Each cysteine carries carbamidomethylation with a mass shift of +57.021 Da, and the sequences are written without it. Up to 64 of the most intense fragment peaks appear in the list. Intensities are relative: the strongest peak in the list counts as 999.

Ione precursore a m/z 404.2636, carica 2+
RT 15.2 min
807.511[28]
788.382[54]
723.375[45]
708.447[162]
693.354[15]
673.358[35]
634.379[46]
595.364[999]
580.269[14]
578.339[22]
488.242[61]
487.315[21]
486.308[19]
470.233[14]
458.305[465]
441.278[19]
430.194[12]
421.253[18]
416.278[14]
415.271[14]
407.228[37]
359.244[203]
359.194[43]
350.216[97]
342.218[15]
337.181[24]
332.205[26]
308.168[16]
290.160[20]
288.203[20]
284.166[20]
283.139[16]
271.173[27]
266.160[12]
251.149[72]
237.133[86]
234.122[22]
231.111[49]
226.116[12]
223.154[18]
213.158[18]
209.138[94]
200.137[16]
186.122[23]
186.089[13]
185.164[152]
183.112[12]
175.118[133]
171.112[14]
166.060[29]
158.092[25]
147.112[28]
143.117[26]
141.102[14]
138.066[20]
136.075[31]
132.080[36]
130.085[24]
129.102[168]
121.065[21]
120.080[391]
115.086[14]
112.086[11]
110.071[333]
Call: HVLLGLR, probability 0.80
Measured neutral mass: 806.513 Da
What each peak is: imm H = 110.07, imm R-NH3 = 112.09, y1-NH3 = 158.09, y1 = 175.12, a2 = 209.14, b2 = 237.13, y2-NH3 = 271.17, y2 = 288.20, b3-H2O = 332.21, b3 = 350.22, y4-NH3 = 441.28, y4 = 458.31, precursor = 807.51

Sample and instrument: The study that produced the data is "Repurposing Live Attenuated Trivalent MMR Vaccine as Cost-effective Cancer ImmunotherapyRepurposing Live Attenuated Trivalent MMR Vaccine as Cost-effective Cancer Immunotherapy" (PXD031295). The analysed material came from Mus musculus. The peptides result from digestion with trypsin. Measurements were performed with Orbitrap Exploris 480 as the instrument.